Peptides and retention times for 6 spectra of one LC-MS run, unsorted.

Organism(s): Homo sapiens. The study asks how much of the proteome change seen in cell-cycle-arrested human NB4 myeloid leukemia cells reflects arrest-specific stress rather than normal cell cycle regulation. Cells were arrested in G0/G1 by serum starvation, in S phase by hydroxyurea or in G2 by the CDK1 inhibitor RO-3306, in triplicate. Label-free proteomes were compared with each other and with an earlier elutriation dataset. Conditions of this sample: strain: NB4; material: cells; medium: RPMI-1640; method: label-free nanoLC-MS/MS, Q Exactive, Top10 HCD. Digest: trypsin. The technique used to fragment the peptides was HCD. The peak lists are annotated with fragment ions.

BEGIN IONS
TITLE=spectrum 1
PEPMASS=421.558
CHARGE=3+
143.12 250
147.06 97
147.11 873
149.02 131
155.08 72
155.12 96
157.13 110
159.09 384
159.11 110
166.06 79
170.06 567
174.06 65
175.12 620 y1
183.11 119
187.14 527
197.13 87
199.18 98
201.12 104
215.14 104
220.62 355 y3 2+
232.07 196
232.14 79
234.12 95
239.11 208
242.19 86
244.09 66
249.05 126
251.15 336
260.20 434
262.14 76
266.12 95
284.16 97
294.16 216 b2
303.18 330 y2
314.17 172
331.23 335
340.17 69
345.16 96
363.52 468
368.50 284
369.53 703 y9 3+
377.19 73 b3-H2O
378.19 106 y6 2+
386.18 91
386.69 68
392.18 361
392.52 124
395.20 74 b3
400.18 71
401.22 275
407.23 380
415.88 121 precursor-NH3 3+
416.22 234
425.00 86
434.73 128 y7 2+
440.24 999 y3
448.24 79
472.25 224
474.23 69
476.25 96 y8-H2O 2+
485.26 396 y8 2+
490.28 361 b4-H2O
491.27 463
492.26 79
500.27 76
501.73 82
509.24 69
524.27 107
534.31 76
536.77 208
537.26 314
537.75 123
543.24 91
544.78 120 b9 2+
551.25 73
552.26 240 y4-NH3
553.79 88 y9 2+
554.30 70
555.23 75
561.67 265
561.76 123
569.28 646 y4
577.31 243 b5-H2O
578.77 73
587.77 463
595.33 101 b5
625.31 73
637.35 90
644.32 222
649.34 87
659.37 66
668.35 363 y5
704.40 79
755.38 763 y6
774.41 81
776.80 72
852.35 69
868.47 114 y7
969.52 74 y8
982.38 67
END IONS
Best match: [+43.0058]-LHTLSVEHQR [almost certain]
Eluted at 45.1 min

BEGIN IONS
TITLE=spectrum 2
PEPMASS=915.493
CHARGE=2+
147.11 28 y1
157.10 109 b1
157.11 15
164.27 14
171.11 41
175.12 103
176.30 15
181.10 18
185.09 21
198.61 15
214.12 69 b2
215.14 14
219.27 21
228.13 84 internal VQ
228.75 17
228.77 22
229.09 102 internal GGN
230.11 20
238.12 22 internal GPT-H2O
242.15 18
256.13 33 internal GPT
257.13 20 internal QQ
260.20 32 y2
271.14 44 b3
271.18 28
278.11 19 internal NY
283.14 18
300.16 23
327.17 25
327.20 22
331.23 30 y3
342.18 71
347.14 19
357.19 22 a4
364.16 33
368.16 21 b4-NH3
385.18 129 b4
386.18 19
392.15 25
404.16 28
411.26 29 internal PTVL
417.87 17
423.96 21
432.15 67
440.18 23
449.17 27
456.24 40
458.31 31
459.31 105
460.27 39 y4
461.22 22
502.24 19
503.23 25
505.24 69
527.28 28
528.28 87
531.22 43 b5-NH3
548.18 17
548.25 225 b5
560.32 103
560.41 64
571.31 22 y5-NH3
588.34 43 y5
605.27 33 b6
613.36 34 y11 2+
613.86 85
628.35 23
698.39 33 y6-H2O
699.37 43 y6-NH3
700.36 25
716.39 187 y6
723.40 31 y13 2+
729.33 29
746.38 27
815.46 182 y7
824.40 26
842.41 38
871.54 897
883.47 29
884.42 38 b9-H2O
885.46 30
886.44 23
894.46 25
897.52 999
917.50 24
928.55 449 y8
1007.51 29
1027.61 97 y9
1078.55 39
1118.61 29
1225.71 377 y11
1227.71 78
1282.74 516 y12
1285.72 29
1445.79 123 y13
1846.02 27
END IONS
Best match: [+43.0058]-LGGNYGPTVLVQQEALK [almost certain]
Eluted at 96.6 min

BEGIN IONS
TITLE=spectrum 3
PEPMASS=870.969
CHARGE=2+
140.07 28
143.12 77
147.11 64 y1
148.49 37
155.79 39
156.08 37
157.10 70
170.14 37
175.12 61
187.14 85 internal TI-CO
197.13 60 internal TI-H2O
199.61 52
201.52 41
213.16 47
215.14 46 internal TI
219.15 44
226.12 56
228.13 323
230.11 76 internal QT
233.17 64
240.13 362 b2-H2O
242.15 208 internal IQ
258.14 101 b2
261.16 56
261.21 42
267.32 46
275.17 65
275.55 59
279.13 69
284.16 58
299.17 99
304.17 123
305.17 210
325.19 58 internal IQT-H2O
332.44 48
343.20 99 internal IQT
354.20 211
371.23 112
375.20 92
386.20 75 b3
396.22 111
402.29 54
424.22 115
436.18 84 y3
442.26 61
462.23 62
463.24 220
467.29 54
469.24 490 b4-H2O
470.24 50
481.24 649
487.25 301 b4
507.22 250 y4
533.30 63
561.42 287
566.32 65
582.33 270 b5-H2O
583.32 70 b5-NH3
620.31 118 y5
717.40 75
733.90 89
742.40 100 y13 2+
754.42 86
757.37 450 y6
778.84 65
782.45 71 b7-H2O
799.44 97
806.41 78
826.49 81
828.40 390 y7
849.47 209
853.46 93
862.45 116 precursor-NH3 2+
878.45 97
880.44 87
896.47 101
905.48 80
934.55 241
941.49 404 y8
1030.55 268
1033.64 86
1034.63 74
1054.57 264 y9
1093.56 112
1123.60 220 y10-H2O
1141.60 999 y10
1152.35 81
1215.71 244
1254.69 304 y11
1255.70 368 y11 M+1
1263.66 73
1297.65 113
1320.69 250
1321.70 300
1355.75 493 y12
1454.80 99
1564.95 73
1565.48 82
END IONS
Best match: [+43.0058]-TIQTISLLAHLAC[+57.0215]EK [almost certain]
Eluted at 110.4 min

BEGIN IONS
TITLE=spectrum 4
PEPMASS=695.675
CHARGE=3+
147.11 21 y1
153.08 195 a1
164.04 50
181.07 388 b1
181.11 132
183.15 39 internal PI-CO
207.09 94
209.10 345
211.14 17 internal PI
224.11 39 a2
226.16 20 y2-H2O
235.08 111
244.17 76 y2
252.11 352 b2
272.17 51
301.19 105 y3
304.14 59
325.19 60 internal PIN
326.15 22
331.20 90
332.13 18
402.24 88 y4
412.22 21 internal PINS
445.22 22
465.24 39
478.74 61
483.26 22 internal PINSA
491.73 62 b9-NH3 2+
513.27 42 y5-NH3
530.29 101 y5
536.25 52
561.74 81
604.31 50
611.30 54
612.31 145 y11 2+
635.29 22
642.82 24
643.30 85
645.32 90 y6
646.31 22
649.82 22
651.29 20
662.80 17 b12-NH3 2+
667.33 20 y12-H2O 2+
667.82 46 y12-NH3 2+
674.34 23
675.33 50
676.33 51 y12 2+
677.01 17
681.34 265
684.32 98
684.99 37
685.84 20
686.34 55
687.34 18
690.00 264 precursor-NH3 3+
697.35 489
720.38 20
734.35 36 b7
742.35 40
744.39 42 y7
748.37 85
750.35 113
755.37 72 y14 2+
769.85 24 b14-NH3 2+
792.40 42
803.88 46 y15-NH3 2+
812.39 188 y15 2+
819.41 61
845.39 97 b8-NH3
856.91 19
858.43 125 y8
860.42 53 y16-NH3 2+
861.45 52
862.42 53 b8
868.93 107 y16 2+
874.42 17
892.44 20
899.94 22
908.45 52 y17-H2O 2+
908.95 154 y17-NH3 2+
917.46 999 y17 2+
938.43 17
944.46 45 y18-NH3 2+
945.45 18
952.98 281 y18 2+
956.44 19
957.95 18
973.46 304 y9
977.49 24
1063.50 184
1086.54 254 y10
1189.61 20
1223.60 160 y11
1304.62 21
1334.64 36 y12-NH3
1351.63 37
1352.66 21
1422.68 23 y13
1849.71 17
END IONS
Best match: [+43.0058]-HAPINSAQHLDNVDQTGPK [almost certain]
Eluted at 47.8 min

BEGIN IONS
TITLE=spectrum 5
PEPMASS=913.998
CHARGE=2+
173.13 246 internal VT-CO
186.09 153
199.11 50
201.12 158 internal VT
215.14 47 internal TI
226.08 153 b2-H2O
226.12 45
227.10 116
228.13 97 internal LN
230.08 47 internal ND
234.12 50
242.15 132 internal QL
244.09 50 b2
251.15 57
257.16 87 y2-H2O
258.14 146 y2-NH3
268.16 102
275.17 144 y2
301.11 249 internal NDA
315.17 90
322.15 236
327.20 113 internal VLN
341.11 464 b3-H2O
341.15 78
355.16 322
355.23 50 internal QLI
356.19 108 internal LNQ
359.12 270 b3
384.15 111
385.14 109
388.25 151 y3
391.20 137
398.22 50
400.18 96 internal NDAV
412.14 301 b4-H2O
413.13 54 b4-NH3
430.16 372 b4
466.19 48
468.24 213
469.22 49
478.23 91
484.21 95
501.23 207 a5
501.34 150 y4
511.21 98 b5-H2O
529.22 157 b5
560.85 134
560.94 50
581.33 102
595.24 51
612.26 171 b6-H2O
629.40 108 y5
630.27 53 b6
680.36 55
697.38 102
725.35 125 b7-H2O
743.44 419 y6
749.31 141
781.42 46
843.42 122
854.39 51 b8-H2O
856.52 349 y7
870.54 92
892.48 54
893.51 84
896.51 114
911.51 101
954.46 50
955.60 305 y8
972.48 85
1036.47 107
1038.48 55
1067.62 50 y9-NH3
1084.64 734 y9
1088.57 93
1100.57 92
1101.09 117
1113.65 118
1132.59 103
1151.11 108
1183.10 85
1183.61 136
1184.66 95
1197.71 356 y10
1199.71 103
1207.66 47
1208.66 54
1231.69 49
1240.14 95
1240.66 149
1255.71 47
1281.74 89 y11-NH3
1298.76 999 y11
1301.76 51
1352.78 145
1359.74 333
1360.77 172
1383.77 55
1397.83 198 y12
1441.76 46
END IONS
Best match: ENDAVTIQ[+0.9840]VLNQLIQK [almost certain]
Eluted at 102.1 min

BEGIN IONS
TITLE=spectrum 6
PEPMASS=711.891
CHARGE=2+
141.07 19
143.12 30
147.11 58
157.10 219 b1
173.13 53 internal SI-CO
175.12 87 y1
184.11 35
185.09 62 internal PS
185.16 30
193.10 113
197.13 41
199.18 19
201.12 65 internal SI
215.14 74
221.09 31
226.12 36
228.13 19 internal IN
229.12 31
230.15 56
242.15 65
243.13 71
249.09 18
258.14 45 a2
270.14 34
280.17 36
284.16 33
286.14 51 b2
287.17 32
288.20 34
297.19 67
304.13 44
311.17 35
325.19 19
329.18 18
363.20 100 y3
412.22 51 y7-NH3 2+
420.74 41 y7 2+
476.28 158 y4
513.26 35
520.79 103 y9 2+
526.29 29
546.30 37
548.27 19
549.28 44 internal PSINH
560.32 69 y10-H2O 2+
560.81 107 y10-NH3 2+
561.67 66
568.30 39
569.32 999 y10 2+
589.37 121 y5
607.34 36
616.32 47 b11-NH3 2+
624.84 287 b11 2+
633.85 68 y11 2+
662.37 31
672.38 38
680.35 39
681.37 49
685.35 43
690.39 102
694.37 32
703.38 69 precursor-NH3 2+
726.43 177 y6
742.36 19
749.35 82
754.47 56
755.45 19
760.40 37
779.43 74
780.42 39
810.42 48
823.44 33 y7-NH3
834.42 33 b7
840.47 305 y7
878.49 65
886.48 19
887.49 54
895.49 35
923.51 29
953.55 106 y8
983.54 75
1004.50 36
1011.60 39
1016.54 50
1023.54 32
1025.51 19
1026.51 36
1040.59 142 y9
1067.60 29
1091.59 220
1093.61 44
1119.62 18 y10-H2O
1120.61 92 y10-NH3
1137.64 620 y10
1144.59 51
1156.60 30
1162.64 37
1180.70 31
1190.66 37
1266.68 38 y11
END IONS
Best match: [+43.0058]-IEPSINHILSTR [almost certain]
Eluted at 87.5 min